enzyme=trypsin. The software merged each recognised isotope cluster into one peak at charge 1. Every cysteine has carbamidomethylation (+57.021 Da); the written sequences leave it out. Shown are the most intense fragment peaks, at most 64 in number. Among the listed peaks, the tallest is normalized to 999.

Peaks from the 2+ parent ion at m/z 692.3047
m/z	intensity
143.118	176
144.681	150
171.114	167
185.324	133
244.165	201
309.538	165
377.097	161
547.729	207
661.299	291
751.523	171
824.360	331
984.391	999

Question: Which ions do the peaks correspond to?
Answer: {"y2": 244.165, "y5": 661.299, "y6": 824.360, "y7": 984.391, "b2": 171.114, "a2": 143.118}

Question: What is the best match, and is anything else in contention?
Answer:
1. GLTQCYECQPK (confidence 99%)

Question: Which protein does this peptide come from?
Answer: SUMO-activating enzyme subunit (LOC118272617, A0A2H1V9X0, Spodoptera frugiperda), residues 156 to 166; it is shared, with other genes numbering 1.

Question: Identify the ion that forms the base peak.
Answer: The peak at m/z 984.391 belongs to y7, i.e. the last 7 residues (CYECQPK), charge 1+.

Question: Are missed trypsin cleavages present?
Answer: No, none.